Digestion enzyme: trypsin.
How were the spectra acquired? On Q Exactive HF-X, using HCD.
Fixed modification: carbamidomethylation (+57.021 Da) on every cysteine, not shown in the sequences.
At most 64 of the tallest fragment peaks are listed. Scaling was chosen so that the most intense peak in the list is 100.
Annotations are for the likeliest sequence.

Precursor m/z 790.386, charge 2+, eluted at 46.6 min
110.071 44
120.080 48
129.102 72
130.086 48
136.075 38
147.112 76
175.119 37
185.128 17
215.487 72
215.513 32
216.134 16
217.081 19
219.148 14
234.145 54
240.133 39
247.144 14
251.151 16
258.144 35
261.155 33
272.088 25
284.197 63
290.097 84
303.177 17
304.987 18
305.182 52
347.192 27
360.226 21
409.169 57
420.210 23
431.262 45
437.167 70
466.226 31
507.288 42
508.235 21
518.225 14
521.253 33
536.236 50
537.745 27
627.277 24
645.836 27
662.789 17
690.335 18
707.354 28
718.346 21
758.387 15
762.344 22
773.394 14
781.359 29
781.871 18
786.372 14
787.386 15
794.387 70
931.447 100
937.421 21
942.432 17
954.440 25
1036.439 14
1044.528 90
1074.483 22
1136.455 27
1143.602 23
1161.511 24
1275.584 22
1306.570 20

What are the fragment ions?
y1 +K at 147.112, y2 +S at 234.145, y3 +A at 305.182, y4 +D at 420.210, y5 +T at 521.253, y7 +SV at 707.354, y8 +S at 794.387, y9 +H at 931.447, y9++ at 466.226, y10 +L at 1044.528, y11 +V at 1143.602, y12++ +F at 645.836, b3 +SSD at 290.097, b4 +F at 437.167, b5 +V at 536.236, b7 +LH at 786.372, b12 at 1275.584, y1-H2O at 129.102, y1-NH3 at 130.086, y2-H2O at 216.134, y7-NH3 at 690.335, b3-H2O at 272.088, b5-H2O at 518.225, b9-H2O at 942.432, a4 at 409.169, a5 at 508.235, a7 at 758.387, precursor-NH3++ at 781.871, int(TD) at 217.081, int(FV-CO) at 219.148, int(FV) at 247.144, int(LH) at 251.151, int(FVL) at 360.226, H immonium at 110.071, F immonium at 120.080

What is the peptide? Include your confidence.
- SSDFVLHSSVTDASK - 0.99

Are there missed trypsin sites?
Zero missed sites.

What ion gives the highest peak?
m/z 931.447 is y9: the last 9 residues (HSSVTDASK), charge 1+.

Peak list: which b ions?
b3, b4, b5, b7 and b12.

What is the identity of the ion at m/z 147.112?
The ion observed at m/z 147.112 is y1. It represents the last residue (K), charge 1+.